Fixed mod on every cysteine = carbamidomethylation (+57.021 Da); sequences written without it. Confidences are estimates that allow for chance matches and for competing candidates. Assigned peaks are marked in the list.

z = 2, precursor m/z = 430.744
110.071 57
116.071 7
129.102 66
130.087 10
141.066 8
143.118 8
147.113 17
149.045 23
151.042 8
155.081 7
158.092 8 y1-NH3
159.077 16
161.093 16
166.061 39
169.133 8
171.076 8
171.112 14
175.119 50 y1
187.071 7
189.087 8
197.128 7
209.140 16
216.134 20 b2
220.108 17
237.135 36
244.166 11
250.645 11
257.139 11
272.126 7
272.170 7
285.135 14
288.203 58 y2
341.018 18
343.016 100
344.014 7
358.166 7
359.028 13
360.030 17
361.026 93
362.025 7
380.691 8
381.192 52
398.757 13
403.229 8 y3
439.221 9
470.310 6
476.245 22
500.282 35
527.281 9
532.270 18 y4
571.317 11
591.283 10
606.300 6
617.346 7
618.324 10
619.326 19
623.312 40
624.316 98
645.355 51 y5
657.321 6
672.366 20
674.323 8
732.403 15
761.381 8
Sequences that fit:
* KSIEDLR | low, 55%
* SKIEDIR | low, 40%
More than one peptide fits the precursor and some of the fragments.

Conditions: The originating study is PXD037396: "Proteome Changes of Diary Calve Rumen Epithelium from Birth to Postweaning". The sample was taken from Bos taurus. Sample conditions: strain: Holstein; material: rumen epithelium. Peptides were produced with trypsin as the protease. The instrument in this experiment was Q Exactive HF; ions were fragmented by HCD.